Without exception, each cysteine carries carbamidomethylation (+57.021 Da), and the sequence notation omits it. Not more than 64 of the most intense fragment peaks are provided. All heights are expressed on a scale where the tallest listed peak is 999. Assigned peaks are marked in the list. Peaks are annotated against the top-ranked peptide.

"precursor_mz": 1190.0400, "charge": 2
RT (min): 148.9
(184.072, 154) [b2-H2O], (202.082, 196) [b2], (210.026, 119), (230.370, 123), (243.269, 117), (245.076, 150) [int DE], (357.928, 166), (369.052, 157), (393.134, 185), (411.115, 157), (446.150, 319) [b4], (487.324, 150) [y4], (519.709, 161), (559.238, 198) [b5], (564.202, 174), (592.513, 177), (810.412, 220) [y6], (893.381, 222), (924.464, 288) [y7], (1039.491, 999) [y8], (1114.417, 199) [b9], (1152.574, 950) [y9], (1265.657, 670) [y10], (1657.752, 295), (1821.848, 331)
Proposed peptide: NSDELYDNYLIDNCYNILK, 99%
Formula: C104H155N25O37S
Error: -3.4 ppm
From protein: Regulator of microtubule dynamics protein 1 (CELE_F33H2.6, O62216)
Position in protein: 71-89
Protein's organism: Caenorhabditis elegans
Measured neutral mass: 2378.065 Da
Order not shown by the fragments: N1-S2, D3-E4, Y6-Y9, C14-Y15, N16-K19

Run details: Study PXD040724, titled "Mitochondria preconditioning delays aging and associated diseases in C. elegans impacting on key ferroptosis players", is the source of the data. Taxon: Caenorhabditis elegans. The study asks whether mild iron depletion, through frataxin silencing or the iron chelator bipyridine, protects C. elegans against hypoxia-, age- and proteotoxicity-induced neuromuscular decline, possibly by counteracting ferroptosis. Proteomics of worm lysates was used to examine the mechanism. The sample: material: whole worms; extract: tryptic digest of worm lysate. Proteins were cut into peptides with trypsin. Acquisition instrument: Q Exactive.